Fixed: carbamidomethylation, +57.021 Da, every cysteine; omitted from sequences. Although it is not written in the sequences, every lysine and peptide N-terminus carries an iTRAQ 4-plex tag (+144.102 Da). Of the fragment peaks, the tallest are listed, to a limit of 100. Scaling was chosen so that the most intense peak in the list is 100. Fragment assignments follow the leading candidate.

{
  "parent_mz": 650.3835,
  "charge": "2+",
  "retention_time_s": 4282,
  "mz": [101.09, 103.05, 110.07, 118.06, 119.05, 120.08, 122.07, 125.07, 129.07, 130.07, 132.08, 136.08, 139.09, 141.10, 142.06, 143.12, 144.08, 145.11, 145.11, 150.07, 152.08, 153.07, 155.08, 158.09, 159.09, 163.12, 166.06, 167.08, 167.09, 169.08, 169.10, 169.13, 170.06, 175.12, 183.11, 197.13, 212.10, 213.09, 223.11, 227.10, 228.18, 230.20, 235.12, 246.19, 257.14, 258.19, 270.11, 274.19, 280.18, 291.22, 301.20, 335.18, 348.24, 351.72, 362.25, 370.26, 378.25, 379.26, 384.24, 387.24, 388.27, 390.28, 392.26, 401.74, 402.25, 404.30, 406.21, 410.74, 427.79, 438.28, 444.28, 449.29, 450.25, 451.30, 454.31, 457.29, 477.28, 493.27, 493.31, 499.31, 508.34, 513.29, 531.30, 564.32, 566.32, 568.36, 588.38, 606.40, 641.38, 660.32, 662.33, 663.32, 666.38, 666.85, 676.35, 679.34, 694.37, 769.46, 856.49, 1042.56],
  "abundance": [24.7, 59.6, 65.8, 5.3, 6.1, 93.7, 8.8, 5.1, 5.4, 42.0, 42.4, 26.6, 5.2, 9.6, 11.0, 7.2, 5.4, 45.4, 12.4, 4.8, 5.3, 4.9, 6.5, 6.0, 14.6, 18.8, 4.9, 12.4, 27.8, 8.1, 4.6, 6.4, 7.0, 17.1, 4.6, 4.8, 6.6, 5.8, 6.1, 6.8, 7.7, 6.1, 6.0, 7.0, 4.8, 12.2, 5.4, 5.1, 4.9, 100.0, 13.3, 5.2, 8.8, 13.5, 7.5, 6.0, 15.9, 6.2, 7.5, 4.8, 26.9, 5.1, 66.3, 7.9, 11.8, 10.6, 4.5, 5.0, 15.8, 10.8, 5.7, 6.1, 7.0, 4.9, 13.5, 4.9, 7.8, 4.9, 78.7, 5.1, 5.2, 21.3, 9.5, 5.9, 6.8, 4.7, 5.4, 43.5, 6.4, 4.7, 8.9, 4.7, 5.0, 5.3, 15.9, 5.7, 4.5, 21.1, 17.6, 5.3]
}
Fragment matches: 136.08 is immonium Y | 159.09 is immonium W | 230.20 is a1 | 258.19 is b1 | 274.19 is y1-NH3 | 291.22 is y1 | 392.26 is y2 | 444.28 is b2 | 493.31 is y3 | 513.29 is b3-H2O | 531.30 is b3 | 588.38 is y4-H2O | 606.40 is y4 | 641.38 is precursor-H2O 2+ | 666.38 is a4 | 676.35 is b4-H2O | 694.37 is b4 | 769.46 is y5 | 856.49 is y6 | 1042.56 is y7
Proposed peptide: LWSYLTTK
Estimated confidence: 99%
Alternative assignments: n/a
Mods: only the fixed ones | Calculated monoisotopic mass: 1298.7478 Da | Intensity explained: 33% | Cleavages seen: 7 of 7 | Species: Homo sapiens | Order not shown by the fragments: none

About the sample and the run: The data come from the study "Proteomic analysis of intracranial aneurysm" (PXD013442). The biological material was derived from Homo sapiens. Proteolysis was carried out with trypsin. Acquired on LTQ Orbitrap with HCD.